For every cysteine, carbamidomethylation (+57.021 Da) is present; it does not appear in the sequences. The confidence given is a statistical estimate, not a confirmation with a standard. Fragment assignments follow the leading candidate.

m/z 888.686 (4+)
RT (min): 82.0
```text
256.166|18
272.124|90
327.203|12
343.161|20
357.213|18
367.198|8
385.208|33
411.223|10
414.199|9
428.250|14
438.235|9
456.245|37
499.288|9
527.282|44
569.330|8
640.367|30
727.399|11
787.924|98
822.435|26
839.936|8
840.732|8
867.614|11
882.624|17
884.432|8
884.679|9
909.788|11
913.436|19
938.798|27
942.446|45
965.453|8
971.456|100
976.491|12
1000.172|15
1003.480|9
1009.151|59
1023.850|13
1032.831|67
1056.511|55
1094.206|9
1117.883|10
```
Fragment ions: 787.924 is y15++, 840.732 is y24+++, 913.436 is y26+++, 942.446 is y27+++, 971.456 is y28+++, 1009.151 is y29+++, 1032.831 is y30+++, 1056.511 is y31+++, 1094.206 is y32+++, 1117.883 is y33+++, 272.124 is b3+, 385.208 is b4+, 456.245 is b5+, 527.282 is b6+, 640.367 is b7+, 727.399 is b8+, 822.435 is y16-H3PO4++, 367.198 is b4-H2O+, 438.235 is b5-H2O+, 357.213 is a4+, 428.250 is a5+, 499.288 is a6+, 884.432 is prec-NH3++++, 256.166 is internal ALA, 327.203 is internal ALAA, 884.679 is prec-NH3++++ iso1
Matches:
1. AEALAALSSAFNSSSSSTKS[+79.9663]PPPPRPVGTSQASQR (0.80)
2. other (0.20)
Precursor neutral mass: 3550.715 Da

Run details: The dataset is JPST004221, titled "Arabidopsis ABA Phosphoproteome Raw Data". The origin of the sample is Arabidopsis thaliana. Experimental condition: strain: Col-0; genotype: wild type; material: shoot; treatment: abscisic acid (ABA); dose: 50 µM; time: 90 min; extract: phosphopeptide enrichment (HAMMOC). Protease: trypsin. Spectra were recorded on Q Exactive using HCD fragmentation.